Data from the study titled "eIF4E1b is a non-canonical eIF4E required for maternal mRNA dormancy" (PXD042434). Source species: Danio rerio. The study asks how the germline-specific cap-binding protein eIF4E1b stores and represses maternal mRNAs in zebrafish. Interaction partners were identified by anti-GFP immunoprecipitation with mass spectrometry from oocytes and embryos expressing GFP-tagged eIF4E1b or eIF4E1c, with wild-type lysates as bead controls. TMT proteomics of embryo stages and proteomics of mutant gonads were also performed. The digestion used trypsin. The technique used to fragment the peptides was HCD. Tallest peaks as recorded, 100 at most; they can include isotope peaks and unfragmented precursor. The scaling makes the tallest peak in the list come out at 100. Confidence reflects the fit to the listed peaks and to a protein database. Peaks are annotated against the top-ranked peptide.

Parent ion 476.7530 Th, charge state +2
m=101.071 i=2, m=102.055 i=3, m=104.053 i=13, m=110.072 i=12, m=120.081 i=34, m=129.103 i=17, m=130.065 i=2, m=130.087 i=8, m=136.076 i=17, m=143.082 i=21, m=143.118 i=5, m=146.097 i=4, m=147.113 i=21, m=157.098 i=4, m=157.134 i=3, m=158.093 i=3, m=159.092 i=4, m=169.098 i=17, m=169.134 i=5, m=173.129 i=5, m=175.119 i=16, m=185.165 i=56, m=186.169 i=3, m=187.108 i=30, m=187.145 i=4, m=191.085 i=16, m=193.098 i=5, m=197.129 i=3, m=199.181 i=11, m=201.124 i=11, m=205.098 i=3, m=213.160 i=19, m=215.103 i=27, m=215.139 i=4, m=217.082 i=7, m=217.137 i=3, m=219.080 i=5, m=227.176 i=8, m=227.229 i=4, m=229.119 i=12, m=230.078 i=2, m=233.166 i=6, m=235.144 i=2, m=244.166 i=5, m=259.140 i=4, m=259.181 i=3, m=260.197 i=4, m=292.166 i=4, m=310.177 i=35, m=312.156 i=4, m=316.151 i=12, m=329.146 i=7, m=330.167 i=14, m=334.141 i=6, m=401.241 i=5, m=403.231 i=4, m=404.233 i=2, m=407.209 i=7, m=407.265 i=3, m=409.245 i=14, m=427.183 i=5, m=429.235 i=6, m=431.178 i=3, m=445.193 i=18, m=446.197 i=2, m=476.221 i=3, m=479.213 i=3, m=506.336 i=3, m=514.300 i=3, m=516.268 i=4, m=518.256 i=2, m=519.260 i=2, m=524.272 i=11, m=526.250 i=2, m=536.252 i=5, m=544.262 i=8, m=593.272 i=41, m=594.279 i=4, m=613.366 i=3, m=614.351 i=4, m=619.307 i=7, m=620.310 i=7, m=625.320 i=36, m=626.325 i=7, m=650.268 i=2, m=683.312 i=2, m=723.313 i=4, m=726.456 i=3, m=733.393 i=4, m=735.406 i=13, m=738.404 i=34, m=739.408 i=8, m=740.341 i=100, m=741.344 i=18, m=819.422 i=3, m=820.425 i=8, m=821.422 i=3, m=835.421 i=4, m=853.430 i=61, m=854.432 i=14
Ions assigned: {"147.11": "y1 +K", "310.18": "y2 +Y", "409.25": "y3 +V", "524.27": "y4 +D", "625.32": "y5 +T", "738.40": "y6 +I", "853.43": "y7 +D", "215.10": "b2 +VD", "429.24": "b4 +IT", "544.26": "b5 +D", "129.10": "y1-H2O", "130.09": "y1-NH3", "292.17": "y2-H2O", "835.42": "y7-H2O", "526.25": "b5-H2O", "187.11": "a2", "401.24": "a4", "516.27": "a5", "312.16": "internal DIT-H2O", "316.15": "internal TDV", "330.17": "internal DIT", "445.19": "internal DITD", "479.21": "internal TDVY", "136.08": "imm. Y", "446.20": "internal DITD+i", "626.33": "y5+i", "739.41": "y6+i", "854.43": "y7+i"}
Call: VDITDVYK
Confidence in the match: 99%
PTMs: none; Formula: C43H69N9O15; Precursor mass error: +0.1 ppm; Intensity explained: 40%; Bond coverage: 7 of 7; Protein match: Protein-glutamine gamma-glutamyltransferase K (tgm1l1, A0ACD6B7Y3); Protein's organism: Danio rerio; Observed mass: 951.491 Da; Order not shown by the fragments: none